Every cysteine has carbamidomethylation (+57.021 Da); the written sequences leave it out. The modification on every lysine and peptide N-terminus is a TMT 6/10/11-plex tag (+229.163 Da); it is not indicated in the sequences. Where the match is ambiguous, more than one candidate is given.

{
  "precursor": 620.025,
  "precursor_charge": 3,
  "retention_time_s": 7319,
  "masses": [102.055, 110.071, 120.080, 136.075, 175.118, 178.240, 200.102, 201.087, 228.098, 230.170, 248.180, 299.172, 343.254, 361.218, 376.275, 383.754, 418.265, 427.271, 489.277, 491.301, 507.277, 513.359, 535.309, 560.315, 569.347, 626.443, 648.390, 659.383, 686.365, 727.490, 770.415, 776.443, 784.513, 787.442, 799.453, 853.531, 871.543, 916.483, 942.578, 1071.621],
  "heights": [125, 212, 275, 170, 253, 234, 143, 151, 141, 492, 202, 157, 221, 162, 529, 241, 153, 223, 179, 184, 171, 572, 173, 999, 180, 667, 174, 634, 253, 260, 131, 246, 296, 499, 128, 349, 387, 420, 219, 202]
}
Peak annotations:
560.315 → y5
626.443 → b4
659.383 → y6
513.359 → b3
787.442 → y7
230.170 → whole tag
916.483 → y8
871.543 → b7
853.531 → b7-H2O
784.513 → b6
727.490 → b5
175.118 → y1
343.254 → b1
942.578 → b8
1071.621 → b9
489.277 → y4
361.218 → y3
299.172 → int QVA
201.087 → int AE
200.102 → int AQ
770.415 → y7-NH3
102.055 → E immonium
Proposed peptide: LLGLTGSAEQVAQVSR
Match confidence: very strong
Next best: -
PTMs: only the fixed ones; Elemental formula: C77[13C]4H141N22[15N]O26; Cleavages seen: 13 of 15; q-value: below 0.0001; Source protein: Thioredoxin domain-containing protein (SCO2, A0ABI7Z6C7); Location: 188-203; Measured neutral mass: 1857.053 Da

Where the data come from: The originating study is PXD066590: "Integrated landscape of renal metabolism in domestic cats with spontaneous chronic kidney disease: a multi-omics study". The biological material was derived from Felis catus. Experimental condition: material: kidney cortex. Digested with trypsin. The data come from Orbitrap Fusion Lumos.